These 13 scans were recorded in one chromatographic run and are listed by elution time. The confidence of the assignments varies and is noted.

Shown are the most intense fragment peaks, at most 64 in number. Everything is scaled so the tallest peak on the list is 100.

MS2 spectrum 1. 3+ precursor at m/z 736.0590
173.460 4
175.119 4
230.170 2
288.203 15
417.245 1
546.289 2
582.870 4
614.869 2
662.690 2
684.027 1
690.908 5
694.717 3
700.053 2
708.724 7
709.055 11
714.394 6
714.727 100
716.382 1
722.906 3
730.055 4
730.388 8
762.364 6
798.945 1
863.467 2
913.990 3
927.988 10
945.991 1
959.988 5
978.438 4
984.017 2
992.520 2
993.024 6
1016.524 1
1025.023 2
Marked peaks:
| m/z | ion |
|---|---|
| 175.12 | y1 |
| 230.17 | whole tag |
| 288.20 | y2 |
| 417.25 | y3 |
| 546.29 | y4 |
| 614.87 | b4²⁺ |
| 714.39 | b6-NH3²⁺ |
| 714.73 | p-CH4SO³⁺ |
| 722.91 | b6²⁺ |
| 730.06 | p-H2O³⁺ |
| 730.39 | p-NH3³⁺ |
| 762.36 | y6 |
| 959.99 | b10²⁺ |
| 978.44 | y8 |
| 1016.52 | b11²⁺ |
Candidate peptides:
  (+229.16)-K(+229.16)M(+15.99)K(+229.16)DTDSEEEIR with a sodium ion in place of a proton (+21.982 Da); the site is not settled (90%)
Species: Homo sapiens
Measured neutral mass: 2205.155 Da

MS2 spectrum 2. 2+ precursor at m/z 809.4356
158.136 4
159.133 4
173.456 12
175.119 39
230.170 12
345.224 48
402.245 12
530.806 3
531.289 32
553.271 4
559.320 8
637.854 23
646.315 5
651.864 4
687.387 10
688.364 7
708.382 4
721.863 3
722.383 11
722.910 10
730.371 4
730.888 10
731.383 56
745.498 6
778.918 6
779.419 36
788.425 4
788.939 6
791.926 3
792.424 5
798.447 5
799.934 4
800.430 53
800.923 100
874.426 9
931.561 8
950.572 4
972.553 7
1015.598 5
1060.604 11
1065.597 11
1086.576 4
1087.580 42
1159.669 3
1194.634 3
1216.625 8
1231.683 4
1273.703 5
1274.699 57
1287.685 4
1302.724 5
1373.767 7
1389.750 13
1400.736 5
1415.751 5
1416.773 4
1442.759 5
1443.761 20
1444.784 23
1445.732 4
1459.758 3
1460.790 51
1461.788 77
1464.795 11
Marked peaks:
| m/z | ion |
|---|---|
| 175.12 | y1 |
| 230.17 | whole tag |
| 402.25 | y3 |
| 531.29 | y4 |
| 646.32 | y5 |
| 722.38 | b8²⁺ |
| 800.43 | p-H2O²⁺ |
| 800.92 | p-NH3²⁺ |
| 972.55 | b4 |
| 1087.58 | b5 |
| 1216.63 | b6 |
| 1415.75 | a8 |
| 1443.76 | b8 |
Candidate peptides:
  (+229.16)-YK(+229.16)AEDEVQR, carrying a sodium ion in place of a proton (+21.982 Da) at an undetermined site (90%)
Measured neutral mass: 1616.857 Da

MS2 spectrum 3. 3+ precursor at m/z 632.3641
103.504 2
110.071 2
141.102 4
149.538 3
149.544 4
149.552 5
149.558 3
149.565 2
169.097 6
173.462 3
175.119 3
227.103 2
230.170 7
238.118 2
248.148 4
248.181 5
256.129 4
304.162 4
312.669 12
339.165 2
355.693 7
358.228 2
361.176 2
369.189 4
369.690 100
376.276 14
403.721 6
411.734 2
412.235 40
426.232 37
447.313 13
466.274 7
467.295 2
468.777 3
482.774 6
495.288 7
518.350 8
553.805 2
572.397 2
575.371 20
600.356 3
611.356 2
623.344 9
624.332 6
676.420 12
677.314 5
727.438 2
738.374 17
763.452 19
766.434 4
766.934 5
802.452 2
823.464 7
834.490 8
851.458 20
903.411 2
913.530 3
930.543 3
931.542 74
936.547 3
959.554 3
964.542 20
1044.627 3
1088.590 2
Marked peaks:
| m/z | ion |
|---|---|
| 110.07 | immonium H |
| 141.10 | internal PA-CO |
| 169.10 | internal PA |
| 230.17 | whole tag |
| 238.12 | internal PAS-H2O |
| 248.15 | b3²⁺ |
| 256.13 | internal PAS |
| 312.67 | b4²⁺ |
| 358.23 | b2 |
| 361.18 | b5-NH3²⁺ |
| 369.69 | b5²⁺ |
| 376.28 | y1 |
| 426.23 | b6²⁺ |
| 447.31 | y2 |
| 466.27 | y8²⁺ |
| 467.30 | a3 |
| 482.77 | b7²⁺ |
| 495.29 | b3 |
| 518.35 | y3 |
| 575.37 | y4 |
| 624.33 | b4 |
| 676.42 | y5 |
| 738.37 | b5 |
| 763.45 | y6 |
| 823.46 | a6 |
| 834.49 | y7 |
| 851.46 | b6 |
| 913.53 | y8-H2O |
| 931.54 | y8 |
| 936.55 | a7 |
| 964.54 | b7 |
| 1044.63 | y9 |
Candidate peptides:
  (+229.16)-GAHQ(+0.98)NIIPASTGAAK(+229.16) (65%)
  (+229.16)-GAHQN(+0.98)IIPASTGAAK(+229.16) (35%)
Species: Homo sapiens
Measured neutral mass: 1894.070 Da

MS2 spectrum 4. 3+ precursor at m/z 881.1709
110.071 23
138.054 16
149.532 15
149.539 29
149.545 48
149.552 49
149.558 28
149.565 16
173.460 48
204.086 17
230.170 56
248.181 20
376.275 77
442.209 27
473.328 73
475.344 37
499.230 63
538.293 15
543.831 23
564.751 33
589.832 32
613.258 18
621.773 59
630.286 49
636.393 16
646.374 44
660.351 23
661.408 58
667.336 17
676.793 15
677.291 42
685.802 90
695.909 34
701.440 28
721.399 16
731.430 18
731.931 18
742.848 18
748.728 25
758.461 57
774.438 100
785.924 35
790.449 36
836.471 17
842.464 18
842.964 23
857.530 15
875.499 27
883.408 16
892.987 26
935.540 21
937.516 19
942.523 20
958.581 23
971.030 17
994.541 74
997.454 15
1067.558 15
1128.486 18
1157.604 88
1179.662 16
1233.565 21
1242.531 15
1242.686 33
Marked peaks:
| m/z | ion |
|---|---|
| 230.17 | whole tag |
| 376.28 | y1 |
| 543.83 | b6²⁺ |
| 701.44 | y4 |
| 721.40 | b9²⁺ |
| 758.46 | y5 |
| 785.92 | b10²⁺ |
| 842.46 | b11²⁺ |
| 842.96 | b11²⁺+i |
| 857.53 | y6 |
| 875.50 | p-NH3³⁺ |
| 892.99 | b12²⁺ |
| 942.52 | b13²⁺ |
| 958.58 | y7 |
| 971.03 | b14²⁺ |
Candidate peptides:
  (+229.16)-EAGELK(+229.16)PEEEITVGPVQ(+0.98)K(+229.16) (85%)
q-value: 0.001
Species: Homo sapiens
Measured neutral mass: 2640.491 Da
Residues whose order the peaks leave open: E1-K6, P7-E9, P15-Q17

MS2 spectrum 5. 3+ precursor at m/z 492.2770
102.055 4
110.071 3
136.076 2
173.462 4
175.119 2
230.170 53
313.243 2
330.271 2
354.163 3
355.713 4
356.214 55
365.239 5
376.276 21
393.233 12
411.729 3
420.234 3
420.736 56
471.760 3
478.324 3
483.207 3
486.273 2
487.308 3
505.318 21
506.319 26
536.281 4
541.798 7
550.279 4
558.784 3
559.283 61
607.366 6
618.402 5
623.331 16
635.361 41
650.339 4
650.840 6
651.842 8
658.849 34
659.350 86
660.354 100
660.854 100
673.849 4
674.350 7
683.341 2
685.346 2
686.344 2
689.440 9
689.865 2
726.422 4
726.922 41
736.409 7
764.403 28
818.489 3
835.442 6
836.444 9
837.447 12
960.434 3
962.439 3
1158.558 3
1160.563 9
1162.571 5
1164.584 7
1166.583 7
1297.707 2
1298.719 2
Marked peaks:
| m/z | ion |
|---|---|
| 102.06 | immonium E |
| 136.08 | immonium Y |
| 230.17 | whole tag |
| 365.24 | a1 |
| 376.28 | y1 |
| 393.23 | b1 |
| 411.73 | y5-H2O²⁺ |
| 420.74 | y5²⁺ |
| 478.32 | a2 |
| 486.27 | p-H2O³⁺ |
| 487.31 | y2-H2O |
| 505.32 | y2 |
| 506.32 | b2 |
| 541.80 | y7²⁺ |
| 607.37 | a3 |
| 618.40 | y3 |
| 635.36 | b3 |
| 689.44 | y4 |
Candidate peptides:
  (+229.16)-YIEEAIEK(+229.16), carrying a sodium ion in place of a proton (+21.982 Da) at an undetermined site (90%)
Species: Homo sapiens
Measured neutral mass: 1473.809 Da

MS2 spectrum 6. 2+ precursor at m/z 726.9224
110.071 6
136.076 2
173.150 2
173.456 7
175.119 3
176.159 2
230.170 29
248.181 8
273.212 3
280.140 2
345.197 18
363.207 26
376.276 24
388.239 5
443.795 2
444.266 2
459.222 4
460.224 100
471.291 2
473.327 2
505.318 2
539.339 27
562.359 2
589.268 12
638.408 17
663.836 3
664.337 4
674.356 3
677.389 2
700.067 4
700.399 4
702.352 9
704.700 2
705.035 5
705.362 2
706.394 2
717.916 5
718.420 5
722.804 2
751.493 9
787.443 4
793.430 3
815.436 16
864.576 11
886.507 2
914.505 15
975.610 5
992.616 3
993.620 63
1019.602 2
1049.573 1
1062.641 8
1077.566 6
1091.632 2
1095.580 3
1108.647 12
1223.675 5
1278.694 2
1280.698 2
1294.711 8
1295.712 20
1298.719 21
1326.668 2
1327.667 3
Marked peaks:
| m/z | ion |
|---|---|
| 136.08 | immonium Y |
| 230.17 | whole tag |
| 345.20 | b1 |
| 376.28 | y1 |
| 460.22 | b2 |
| 539.34 | y2 |
| 589.27 | b3 |
| 638.41 | y3 |
| 674.36 | a4 |
| 702.35 | b4 |
| 717.92 | p-H2O²⁺ |
| 718.42 | p-H2O²⁺+i |
| 751.49 | y4 |
| 787.44 | a5 |
| 815.44 | b5 |
| 864.58 | y5 |
| 886.51 | a6 |
| 914.51 | b6 |
| 975.61 | y6-H2O |
| 993.62 | y6 |
| 1049.57 | a7 |
| 1077.57 | b7 |
| 1108.65 | y7 |
Candidate peptides:
  (+229.16)-DN(+0.98)ELLVYK(+229.16) (99%)
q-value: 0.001
Species: Homo sapiens
Measured neutral mass: 1451.830 Da
Residues whose order the peaks leave open: none

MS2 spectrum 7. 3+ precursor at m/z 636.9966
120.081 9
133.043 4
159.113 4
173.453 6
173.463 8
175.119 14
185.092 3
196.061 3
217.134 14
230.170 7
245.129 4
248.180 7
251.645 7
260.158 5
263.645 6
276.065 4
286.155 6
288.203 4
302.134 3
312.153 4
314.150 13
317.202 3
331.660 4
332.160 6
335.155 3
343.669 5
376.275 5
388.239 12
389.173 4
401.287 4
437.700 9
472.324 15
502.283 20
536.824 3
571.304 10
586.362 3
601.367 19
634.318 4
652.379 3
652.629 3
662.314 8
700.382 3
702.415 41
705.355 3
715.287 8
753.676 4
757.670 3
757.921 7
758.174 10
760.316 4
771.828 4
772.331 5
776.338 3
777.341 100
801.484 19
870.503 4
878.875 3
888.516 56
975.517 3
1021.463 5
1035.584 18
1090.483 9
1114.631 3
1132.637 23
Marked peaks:
| m/z | ion |
|---|---|
| 120.08 | immonium F |
| 133.04 | immonium C(cam) |
| 175.12 | y1 |
| 217.13 | internal PF-CO |
| 230.17 | whole tag |
| 245.13 | internal PF |
| 276.07 | internal C(+57.02)D |
| 288.20 | y2 |
| 302.13 | internal TEA |
| 314.15 | internal PFS-H2O |
| 317.20 | b1 |
| 332.16 | internal PFS |
| 388.24 | b2 |
| 401.29 | y3 |
| 472.32 | y4 |
| 502.28 | b3 |
| 601.37 | y5 |
| 634.32 | a4 |
| 662.31 | b4 |
| 702.42 | y6 |
| 760.32 | b5-NH3 |
| 777.34 | b5 |
| 801.48 | y7 |
| 870.50 | y8-H2O |
| 888.52 | y8 |
| 1021.46 | b7 |
| 1035.58 | y9 |
| 1090.48 | b8-H2O |
| 1114.63 | y10-H2O |
| 1132.64 | y10 |
Candidate peptides:
  (+229.16)-SANC(+57.02)DPFSVTEALIR (99%)
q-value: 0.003
Species: Homo sapiens
Measured neutral mass: 1907.968 Da
Residues whose order the peaks leave open: none

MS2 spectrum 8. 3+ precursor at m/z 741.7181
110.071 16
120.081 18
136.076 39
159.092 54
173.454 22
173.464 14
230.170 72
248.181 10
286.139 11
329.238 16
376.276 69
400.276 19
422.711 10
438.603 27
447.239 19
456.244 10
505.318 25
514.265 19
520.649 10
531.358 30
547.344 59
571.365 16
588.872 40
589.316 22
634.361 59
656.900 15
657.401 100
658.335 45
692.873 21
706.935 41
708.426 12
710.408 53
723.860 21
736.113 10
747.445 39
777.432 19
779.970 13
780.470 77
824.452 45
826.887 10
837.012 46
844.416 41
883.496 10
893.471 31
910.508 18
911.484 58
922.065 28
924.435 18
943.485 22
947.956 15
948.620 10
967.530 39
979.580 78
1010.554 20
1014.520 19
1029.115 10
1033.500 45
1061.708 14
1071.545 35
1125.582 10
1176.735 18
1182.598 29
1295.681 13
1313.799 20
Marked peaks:
| m/z | ion |
|---|---|
| 110.07 | immonium H |
| 230.17 | whole tag |
| 329.24 | b1 |
| 376.28 | y1 |
| 571.37 | b3 |
| 708.43 | b4 |
| 723.86 | b10²⁺ |
| 777.43 | y5 |
| 826.89 | y12²⁺ |
| 924.44 | b14²⁺ |
| 947.96 | y14²⁺ |
Candidate peptides:
  (+229.16)-VIEHIMEDLDTNADK(+229.16), carrying a sodium ion in place of a proton (+21.982 Da) at an undetermined site (30%)
Measured neutral mass: 2222.132 Da

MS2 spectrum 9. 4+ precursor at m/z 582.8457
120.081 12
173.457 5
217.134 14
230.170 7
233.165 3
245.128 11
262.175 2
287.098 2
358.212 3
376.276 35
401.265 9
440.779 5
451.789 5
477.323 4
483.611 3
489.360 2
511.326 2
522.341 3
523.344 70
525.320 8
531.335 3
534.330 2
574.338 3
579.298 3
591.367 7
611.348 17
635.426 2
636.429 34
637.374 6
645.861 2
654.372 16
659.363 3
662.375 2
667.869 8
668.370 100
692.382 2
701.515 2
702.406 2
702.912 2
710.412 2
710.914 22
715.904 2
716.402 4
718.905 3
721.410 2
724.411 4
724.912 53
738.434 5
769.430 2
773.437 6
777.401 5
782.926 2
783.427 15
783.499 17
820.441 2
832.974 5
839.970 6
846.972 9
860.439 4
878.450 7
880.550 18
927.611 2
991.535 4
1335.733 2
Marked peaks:
| m/z | ion |
|---|---|
| 120.08 | immonium F |
| 217.13 | internal PF-CO |
| 230.17 | whole tag |
| 245.13 | internal PF |
| 262.18 | y2²⁺ |
| 287.10 | internal N(+0.98)GN |
| 358.21 | internal LPF |
| 376.28 | y1 |
| 401.27 | b3²⁺ |
| 440.78 | y5²⁺ |
| 451.79 | b4²⁺ |
| 523.34 | y2 |
| 525.32 | b5²⁺ |
| 574.34 | y8-NH3²⁺ |
| 611.35 | b7²⁺ |
| 636.43 | y3 |
| 659.36 | b8-H2O²⁺ |
| 668.37 | b8²⁺ |
| 715.90 | b9-H2O²⁺ |
| 716.40 | b9-NH3²⁺ |
| 721.41 | internal K(+229.16)DTF |
| 724.91 | b9²⁺ |
| 773.44 | b10²⁺ |
| 783.50 | y4 |
| 846.97 | b11²⁺ |
| 880.55 | y5 |
| 1335.73 | b8 |
Candidate peptides:
  (+229.16)-VK(+229.16)DTFN(+0.98)GNLPFLFK(+229.16) (95%)
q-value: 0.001
Species: Homo sapiens
Measured neutral mass: 2327.354 Da
Residues whose order the peaks leave open: V1-D3, N6-G7

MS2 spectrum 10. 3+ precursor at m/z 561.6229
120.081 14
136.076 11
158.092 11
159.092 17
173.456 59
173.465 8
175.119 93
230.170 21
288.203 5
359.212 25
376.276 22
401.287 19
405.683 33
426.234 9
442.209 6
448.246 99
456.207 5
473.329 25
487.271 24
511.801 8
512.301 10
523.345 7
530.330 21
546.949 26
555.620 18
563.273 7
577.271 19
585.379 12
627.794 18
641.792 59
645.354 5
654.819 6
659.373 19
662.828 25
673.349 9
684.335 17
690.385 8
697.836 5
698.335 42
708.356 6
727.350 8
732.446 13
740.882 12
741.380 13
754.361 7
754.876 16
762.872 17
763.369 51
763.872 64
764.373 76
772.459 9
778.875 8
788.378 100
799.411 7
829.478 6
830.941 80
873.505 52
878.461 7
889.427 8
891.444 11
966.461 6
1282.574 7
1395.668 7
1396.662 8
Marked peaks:
| m/z | ion |
|---|---|
| 158.09 | y1-NH3 |
| 159.09 | immonium W |
| 175.12 | y1 |
| 230.17 | whole tag |
| 288.20 | y2 |
| 359.21 | b1 |
| 401.29 | y3 |
| 448.25 | y7²⁺ |
| 487.27 | b2 |
| 530.33 | y4 |
| 555.62 | p-H2O³⁺ |
| 645.35 | a3 |
| 662.83 | y10²⁺ |
| 673.35 | b3 |
| 788.38 | b4 |
| 878.46 | y7-NH3 |
| 889.43 | b5 |
| 1282.57 | b8 |
| 1395.67 | b9 |
| 1396.66 | b9+i |
Candidate peptides:
  (+229.16)-EQWDTIEELIR, carrying a sodium ion in place of a proton (+21.982 Da) at an undetermined site (90%)
Species: Homo sapiens
Measured neutral mass: 1681.847 Da

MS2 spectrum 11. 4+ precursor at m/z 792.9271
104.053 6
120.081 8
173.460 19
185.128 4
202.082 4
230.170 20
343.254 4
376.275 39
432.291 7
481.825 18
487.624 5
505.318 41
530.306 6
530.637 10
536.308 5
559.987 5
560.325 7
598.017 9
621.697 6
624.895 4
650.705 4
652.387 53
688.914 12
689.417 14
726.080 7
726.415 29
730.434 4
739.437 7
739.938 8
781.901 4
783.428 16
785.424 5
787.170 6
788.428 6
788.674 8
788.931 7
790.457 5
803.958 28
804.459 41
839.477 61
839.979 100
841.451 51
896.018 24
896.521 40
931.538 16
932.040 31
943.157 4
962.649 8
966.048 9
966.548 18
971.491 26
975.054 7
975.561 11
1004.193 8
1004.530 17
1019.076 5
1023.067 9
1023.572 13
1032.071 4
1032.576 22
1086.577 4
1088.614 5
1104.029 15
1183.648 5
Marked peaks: none
Candidate peptides: unassigned
Measured neutral mass: 3167.679 Da

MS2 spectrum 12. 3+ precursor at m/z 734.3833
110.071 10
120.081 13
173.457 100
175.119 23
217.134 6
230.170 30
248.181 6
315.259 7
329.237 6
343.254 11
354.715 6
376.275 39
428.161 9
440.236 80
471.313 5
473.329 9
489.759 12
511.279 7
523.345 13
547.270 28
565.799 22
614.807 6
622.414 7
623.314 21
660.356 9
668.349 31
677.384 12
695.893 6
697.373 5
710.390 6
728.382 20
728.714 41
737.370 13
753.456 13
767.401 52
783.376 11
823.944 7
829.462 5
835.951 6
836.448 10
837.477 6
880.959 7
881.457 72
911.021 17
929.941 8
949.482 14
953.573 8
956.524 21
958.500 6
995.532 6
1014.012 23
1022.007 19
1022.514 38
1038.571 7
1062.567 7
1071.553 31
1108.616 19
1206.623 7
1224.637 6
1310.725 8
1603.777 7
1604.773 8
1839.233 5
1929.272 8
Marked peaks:
| m/z | ion |
|---|---|
| 110.07 | immonium H |
| 175.12 | y1 |
| 230.17 | whole tag |
| 315.26 | a1 |
| 343.25 | b1 |
| 440.24 | y3 |
| 471.31 | b2 |
| 489.76 | y8-NH3²⁺ |
| 614.81 | y10-NH3²⁺ |
| 623.31 | y10²⁺ |
| 668.35 | y5 |
| 728.38 | p-H2O³⁺ |
| 728.71 | p-NH3³⁺ |
| 737.37 | y12²⁺ |
| 783.38 | y6 |
| 929.94 | y15²⁺ |
| 956.52 | b6 |
| 995.53 | y8 |
| 1014.01 | b15²⁺ |
| 1108.62 | y9 |
| 1206.62 | b8 |
Candidate peptides:
  (+229.16)-LQQELDDLLVDLDHQR with a sodium ion in place of a proton (+21.982 Da); the site is not settled (90%)
Species: Homo sapiens
Measured neutral mass: 2200.128 Da

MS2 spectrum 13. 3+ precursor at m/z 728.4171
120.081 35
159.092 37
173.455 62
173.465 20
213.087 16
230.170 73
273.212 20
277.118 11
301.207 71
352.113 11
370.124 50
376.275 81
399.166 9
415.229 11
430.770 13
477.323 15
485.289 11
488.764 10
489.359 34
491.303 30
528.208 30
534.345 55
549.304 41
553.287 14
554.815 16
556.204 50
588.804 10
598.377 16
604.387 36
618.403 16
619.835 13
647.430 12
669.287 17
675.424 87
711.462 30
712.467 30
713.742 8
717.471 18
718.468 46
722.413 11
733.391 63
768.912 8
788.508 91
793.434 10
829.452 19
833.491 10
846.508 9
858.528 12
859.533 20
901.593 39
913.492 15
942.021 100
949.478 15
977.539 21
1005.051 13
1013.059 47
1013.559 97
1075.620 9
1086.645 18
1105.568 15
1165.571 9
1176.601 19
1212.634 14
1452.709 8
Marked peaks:
| m/z | ion |
|---|---|
| 120.08 | immonium F |
| 230.17 | whole tag |
| 273.21 | a1 |
| 301.21 | b1 |
| 376.28 | y1 |
| 477.32 | y2 |
| 485.29 | b3 |
| 534.35 | y3 |
| 549.30 | y8²⁺ |
| 598.38 | b4 |
| 647.43 | y4 |
| 711.46 | b5 |
| 718.47 | y5 |
| 722.41 | p-H2O³⁺ |
| 793.43 | y12²⁺ |
| 833.49 | y6 |
| 858.53 | b6 |
| 942.02 | y15²⁺ |
| 1086.65 | b8 |
| 1212.63 | y9 |
Candidate peptides:
  (+229.16)-APSIIFIDELDAIGTK(+229.16) + a sodium ion in place of a proton (+21.982 Da) (site open) (90%)
Species: Homo sapiens
Measured neutral mass: 2182.229 Da

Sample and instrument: Species of origin: Homo sapiens. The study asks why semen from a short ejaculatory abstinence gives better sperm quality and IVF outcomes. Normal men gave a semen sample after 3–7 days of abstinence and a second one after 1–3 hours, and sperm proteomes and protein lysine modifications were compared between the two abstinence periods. Sample details: material: sperm from semen; clinical group: normal. Proteins were subjected to digestion with trypsin. Precursors were fragmented using HCD; instrument: Orbitrap Fusion.